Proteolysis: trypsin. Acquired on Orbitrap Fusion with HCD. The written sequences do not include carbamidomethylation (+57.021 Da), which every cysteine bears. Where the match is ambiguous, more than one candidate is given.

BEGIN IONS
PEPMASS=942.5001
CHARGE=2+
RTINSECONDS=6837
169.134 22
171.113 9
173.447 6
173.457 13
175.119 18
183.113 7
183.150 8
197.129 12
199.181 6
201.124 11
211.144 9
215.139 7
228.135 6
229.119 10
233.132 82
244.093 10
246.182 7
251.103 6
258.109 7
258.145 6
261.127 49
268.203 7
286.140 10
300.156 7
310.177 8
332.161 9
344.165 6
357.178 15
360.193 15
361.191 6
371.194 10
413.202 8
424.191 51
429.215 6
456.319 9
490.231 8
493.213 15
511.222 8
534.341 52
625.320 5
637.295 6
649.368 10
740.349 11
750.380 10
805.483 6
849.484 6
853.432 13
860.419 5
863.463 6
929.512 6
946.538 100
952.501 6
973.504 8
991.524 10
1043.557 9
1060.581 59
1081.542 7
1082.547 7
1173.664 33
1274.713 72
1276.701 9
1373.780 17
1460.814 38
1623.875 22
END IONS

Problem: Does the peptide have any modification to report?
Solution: Modified: yes (oxidation on M1).

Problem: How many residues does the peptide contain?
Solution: 16 amino acid residues.

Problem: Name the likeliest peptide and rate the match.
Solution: M[Oxidation]IYSVTLNPSIDFIVR
Assignment confidence: 0.99
Also possible: -

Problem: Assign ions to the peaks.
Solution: 175.12 [y1+]; 183.11 [internal-VT-H2O]; 197.13 [b2-CH4SO+]; 201.12 [internal-VT]; 215.14 [internal-TL]; 228.14 [internal-LN]; 229.12 [internal-ID]; 233.13 [a2+]; 251.10 [internal-YS]; 261.13 [b2+]; 360.19 [b3-CH4SO+]; 413.20 [internal-PSID]; 424.19 [b3+]; 493.21 [b4-H2O+]; 511.22 [b4+]; 534.34 [y4+]; 649.37 [y5+]; 849.48 [y7+]; 929.51 [y8-NH3+]; 946.54 [y8+]; 1043.56 [y9-NH3+]; 1060.58 [y9+]; 1173.66 [y10+]; 1274.71 [y11+]; 1373.78 [y12+]; 1460.81 [y13+]; 1623.88 [y14+]

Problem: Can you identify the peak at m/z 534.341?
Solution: The signal at m/z 534.341 corresponds to y4+, namely the last 4 residues (FIVR), charge 1+.

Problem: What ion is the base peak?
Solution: That peak, m/z 946.538, is y8+: the last 8 residues (PSIDFIVR), charge 1+.

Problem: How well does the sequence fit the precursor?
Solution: That is an error of -0.3 ppm, since the calculated m/z is 942.5004.